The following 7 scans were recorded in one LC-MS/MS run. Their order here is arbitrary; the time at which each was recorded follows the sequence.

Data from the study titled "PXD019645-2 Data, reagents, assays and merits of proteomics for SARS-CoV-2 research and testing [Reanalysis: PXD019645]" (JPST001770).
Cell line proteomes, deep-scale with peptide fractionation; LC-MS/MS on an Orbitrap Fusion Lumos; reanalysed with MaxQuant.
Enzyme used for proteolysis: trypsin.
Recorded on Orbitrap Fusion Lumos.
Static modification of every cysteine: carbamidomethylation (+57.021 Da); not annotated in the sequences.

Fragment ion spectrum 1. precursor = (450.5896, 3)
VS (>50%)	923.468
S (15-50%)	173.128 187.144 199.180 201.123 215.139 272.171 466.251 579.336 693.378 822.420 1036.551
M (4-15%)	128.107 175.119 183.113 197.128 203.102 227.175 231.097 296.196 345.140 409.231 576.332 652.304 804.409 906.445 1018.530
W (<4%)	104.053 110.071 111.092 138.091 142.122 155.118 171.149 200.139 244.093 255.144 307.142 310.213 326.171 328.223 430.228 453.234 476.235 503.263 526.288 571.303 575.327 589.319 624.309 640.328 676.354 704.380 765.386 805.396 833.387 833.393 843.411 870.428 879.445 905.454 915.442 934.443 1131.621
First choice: VTLITENLGHPR - secure, 99%
Annotation: 175.12: y1 | 272.17: y2 | 409.23: y3 | 466.25: y4 | 579.34: y5 | 693.38: y6 | 822.42: y7 | 923.47: y8 | 1036.55: y9 | 575.33: y10++ | 201.12: b2 | 255.14: y2-NH3 | 676.35: y6-NH3 | 804.41: y7-H2O | 805.40: y7-NH3 | 905.45: y8-H2O | 906.45: y8-NH3 | 453.23: y8-H2O++ | 1131.62: y10-H2O | 183.11: b2-H2O | 296.20: b3-H2O | 173.13: a2 | 187.14: int. TL-CO | 197.13: int. TL-H2O | 199.18: int. LI-CO | 203.10: int. TE-CO | 215.14: int. TL | 227.18: int. LI | 231.10: int. TE | 244.09: int. EN | 310.21: int. TLI-H2O | 328.22: int. TLI | 345.14: int. TEN | 110.07: imm H
Elution time: 8.5 minutes

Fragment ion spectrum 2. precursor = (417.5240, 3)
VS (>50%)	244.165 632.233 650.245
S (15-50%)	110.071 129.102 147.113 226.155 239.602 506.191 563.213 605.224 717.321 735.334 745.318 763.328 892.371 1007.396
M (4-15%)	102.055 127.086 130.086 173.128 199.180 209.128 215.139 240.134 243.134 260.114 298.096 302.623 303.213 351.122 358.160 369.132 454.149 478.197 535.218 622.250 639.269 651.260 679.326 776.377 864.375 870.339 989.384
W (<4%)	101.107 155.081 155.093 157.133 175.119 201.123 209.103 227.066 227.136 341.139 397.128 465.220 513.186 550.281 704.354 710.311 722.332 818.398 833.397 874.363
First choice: HCAHGSLEDPK - secure, 99%
Annotation: 147.11: y1 | 244.17: y2 | 298.10: b2 | 369.13: b3 | 506.19: b4 | 563.21: b5 | 650.25: b6 | 763.33: b7 | 892.37: b8 | 1007.40: b9 | 129.10: y1-H2O | 130.09: y1-NH3 | 226.16: y2-H2O | 227.14: y2-NH3 | 351.12: b3-H2O | 632.23: b6-H2O | 745.32: b7-H2O | 874.36: b8-H2O | 989.38: b9-H2O | 341.14: a3 | 478.20: a4 | 535.22: a5 | 622.25: a6 | 735.33: a7 | 864.38: a8 | 173.13: int. SL-CO | 201.12: int. SL | 209.10: int. AH | 215.14: int. LE-CO | 243.13: int. LE | 358.16: int. LED | 101.11: imm K | 102.06: imm E | 110.07: imm H
Elution time: 2.6 minutes

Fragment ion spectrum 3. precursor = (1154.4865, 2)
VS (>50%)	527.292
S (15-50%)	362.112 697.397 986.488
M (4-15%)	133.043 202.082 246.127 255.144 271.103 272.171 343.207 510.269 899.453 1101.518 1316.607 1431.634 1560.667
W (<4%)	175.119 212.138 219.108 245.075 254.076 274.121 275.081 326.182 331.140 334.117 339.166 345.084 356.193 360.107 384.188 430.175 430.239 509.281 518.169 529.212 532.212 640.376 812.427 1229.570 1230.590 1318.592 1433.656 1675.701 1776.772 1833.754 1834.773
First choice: SNCLGTDEDSQDSSDGIPSAPR - secure, 99%
Annotation: 175.12: y1 | 272.17: y2 | 343.21: y3 | 430.24: y4 | 527.29: y5 | 640.38: y6 | 697.40: y7 | 812.43: y8 | 899.45: y9 | 986.49: y10 | 1101.52: y11 | 1229.57: y12 | 1316.61: y13 | 1431.63: y14 | 1560.67: y15 | 1675.70: y16 | 1833.75: y18 | 202.08: b2 | 362.11: b3 | 532.21: b5 | 255.14: y2-NH3 | 326.18: y3-NH3 | 509.28: y5-H2O | 510.27: y5-NH3 | 345.08: b3-NH3 | 334.12: a3 | 245.08: int. DE | 246.13: int. CL-CO | 274.12: int. CL | 275.08: int. NC | 331.14: int. CLG | 133.04: imm C(cam) | 1834.77: y18 isotope
Elution time: 8.6 minutes

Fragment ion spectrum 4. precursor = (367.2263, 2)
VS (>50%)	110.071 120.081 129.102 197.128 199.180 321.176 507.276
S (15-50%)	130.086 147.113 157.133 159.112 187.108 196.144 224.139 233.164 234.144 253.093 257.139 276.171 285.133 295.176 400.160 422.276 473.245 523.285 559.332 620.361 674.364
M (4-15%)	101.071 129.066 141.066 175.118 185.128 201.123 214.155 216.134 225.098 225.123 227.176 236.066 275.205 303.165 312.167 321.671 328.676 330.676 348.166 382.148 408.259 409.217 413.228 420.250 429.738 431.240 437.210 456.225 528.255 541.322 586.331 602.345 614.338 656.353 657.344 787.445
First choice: LLSVSSK - secure, 98%
Annotation: 147.11: y1 | 234.14: y2 | 321.18: y3 | 507.28: y5 | 620.36: y6 | 227.18: b2 | 129.10: y1-H2O | 130.09: y1-NH3 | 216.13: y2-H2O | 303.17: y3-H2O | 602.35: y6-H2O | 199.18: a2
Elution time: 5.7 minutes

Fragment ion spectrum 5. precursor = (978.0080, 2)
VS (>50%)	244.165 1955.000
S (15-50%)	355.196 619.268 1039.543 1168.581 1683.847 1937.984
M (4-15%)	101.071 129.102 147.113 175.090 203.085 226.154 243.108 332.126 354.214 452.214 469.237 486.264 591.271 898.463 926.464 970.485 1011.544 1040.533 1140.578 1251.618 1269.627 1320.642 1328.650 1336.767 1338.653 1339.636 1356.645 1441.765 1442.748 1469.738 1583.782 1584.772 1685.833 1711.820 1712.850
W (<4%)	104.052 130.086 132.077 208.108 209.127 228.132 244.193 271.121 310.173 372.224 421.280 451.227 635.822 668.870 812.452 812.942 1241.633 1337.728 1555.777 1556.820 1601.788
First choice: MAEMRPPLIETSINQPK - secure, 99%
Annotation: 147.11: y1 | 244.17: y2 | 372.22: y3 | 486.26: y4 | 1336.77: y12 | 668.87: y12++ | 812.45: y14++ | 203.09: b2 | 332.13: b3 | 619.27: b5 | 926.46: b8 | 1039.54: b9 | 1168.58: b10 | 1269.63: b11 | 1356.65: b12 | 1469.74: b13 | 1583.78: b14 | 1711.82: b15 | 129.10: y1-H2O | 130.09: y1-NH3 | 226.15: y2-H2O | 354.21: y3-H2O | 355.20: y3-NH3 | 469.24: y4-NH3 | 898.46: y8-H2O | 1011.54: y9-H2O | 1251.62: b11-H2O | 1338.65: b12-H2O | 1339.64: b12-NH3 | 175.09: a2 | 591.27: a5 | 1241.63: a11 | 1683.85: a15 | 1955.00: parent | 228.13: int. IN | 243.11: int. NQ | 421.28: int. PPLI | 101.07: imm Q | 104.05: imm M
Elution time: 10.5 minutes

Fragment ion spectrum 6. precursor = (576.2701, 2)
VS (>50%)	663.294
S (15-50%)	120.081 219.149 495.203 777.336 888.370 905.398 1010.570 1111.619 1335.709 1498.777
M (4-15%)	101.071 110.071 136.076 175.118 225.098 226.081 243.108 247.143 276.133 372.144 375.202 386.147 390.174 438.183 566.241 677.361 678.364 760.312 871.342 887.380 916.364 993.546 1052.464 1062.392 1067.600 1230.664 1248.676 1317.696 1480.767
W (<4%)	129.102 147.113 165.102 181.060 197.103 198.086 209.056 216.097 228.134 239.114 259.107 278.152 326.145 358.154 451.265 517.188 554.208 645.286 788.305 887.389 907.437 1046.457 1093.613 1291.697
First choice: VFQNPAGCMK - secure, 99%
Annotation: 147.11: y1 | 278.15: y2 | 438.18: y3 | 495.20: y4 | 566.24: y5 | 663.29: y6 | 777.34: y7 | 905.40: y8 | 1052.46: y9 | 247.14: b2 | 375.20: b3 | 129.10: y1-H2O | 760.31: y7-NH3 | 888.37: y8-NH3 | 219.15: a2 | 243.11: int. QN | 276.13: int. FQ | 386.15: int. PAGC | 390.17: int. FQN | 517.19: int. PAGCM | 101.07: imm Q | 120.08: imm F
Elution time: 6.9 minutes

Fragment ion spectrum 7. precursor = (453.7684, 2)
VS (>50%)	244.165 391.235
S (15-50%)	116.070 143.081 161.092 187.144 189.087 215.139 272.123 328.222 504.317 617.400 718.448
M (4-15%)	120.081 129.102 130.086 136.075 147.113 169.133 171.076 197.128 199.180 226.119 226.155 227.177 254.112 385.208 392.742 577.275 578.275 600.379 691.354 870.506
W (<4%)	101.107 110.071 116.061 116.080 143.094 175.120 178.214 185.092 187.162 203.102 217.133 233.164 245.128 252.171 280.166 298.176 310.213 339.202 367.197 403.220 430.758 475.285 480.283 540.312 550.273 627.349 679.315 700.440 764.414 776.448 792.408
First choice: STTIIFPK - secure, 99%
Annotation: 147.11: y1 | 244.17: y2 | 391.24: y3 | 504.32: y4 | 617.40: y5 | 718.45: y6 | 189.09: b2 | 403.22: b4 | 129.10: y1-H2O | 130.09: y1-NH3 | 226.16: y2-H2O | 600.38: y5-NH3 | 700.44: y6-H2O | 171.08: b2-H2O | 272.12: b3-H2O | 385.21: b4-H2O | 161.09: a2 | 185.09: int. TT-H2O | 187.14: int. TI-CO | 197.13: int. TI-H2O | 199.18: int. II-CO | 203.10: int. TT | 215.14: int. TI | 217.13: int. FP-CO | 227.18: int. II | 245.13: int. FP | 310.21: int. TII-H2O | 328.22: int. TII | 101.11: imm K | 120.08: imm F
Elution time: 9.6 minutes